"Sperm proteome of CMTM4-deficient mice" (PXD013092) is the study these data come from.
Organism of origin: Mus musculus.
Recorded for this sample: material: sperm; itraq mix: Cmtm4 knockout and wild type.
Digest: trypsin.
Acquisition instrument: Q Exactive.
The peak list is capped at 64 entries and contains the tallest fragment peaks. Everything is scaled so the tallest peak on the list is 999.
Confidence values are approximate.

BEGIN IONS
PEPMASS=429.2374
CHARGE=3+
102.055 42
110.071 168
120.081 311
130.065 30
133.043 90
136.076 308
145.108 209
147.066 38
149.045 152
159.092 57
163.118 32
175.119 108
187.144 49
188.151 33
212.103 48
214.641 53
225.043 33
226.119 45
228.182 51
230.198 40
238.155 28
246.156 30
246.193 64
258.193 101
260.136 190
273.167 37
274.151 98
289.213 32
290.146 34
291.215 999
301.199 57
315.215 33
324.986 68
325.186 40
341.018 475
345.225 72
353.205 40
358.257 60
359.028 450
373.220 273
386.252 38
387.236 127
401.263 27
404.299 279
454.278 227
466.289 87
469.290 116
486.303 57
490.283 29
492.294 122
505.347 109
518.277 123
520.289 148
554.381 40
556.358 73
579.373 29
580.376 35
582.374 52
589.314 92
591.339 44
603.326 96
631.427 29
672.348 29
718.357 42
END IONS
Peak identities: 291.22 = y1 +K[iTRAQ4plex]; 404.30 = y2 +I; 505.35 = y3 +T; 260.14 = b1 +[iTRAQ4plex]-D; 373.22 = b2 +L; 520.29 = b3 +F; 603.33 = b4-H2O; 345.23 = a2; 492.29 = a3; 120.08 = imm F; 133.04 = imm C(cam); 145.11 = intact tag
Sequence: [iTRAQ4plex]-DLFTC[Carbamidomethyl]TIK[iTRAQ4plex] (90%)
Formula: C52[13C]6H96N12[15N]2O16S
Mass error: -6.8 ppm
Share of listed intensity explained: 41%
Bond coverage: 6 of 7
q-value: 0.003
From protein: Cullin-associated NEDD8-dissociated protein 1 (Cand1, Q6ZQ38)
Location: 567-574
Species: Mus musculus
Residues the ladder does not order: T4-C5